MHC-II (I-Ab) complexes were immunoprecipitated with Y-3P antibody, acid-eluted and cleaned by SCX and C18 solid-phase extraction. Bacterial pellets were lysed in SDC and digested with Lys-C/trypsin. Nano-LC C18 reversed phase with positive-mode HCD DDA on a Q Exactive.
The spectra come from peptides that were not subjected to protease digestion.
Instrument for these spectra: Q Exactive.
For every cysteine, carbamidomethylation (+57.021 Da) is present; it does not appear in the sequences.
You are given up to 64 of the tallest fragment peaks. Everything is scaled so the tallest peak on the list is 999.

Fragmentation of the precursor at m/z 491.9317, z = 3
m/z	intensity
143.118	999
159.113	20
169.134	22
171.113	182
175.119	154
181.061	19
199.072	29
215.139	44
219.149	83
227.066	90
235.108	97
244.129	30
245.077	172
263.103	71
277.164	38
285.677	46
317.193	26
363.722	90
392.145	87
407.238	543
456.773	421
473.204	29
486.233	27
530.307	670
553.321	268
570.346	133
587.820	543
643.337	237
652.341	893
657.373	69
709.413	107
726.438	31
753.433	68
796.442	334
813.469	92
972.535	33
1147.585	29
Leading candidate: GIEDFVSGVPRAAR
Estimated probability: 0.99
Mods: none
Chemical formula: C64H104N20O20
Theoretical neutral mass: 1472.7736 Da
Precursor error: -0.2 ppm
Explained intensity: 93%
Bond coverage: 9 of 13
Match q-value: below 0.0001
Species: Mus musculus
Labelled peaks: 175.119 = y1, 317.193 = y3, 570.346 = y5, 285.677 = y5++, 726.438 = y7, 363.722 = y7++, 813.469 = y8, 407.238 = y8++, 456.773 = y9++, 530.307 = y10++, 587.820 = y11++, 652.341 = y12++, 171.113 = b2, 553.321 = y5-NH3, 277.164 = y5-NH3++, 709.413 = y7-NH3, 796.442 = y8-NH3, 643.337 = y12-H2O++, 143.118 = a2, 227.066 = int. ED-H2O, 235.108 = int. DF-CO, 244.129 = int. VSG, 245.077 = int. ED, 263.103 = int. DF, 392.145 = int. EDF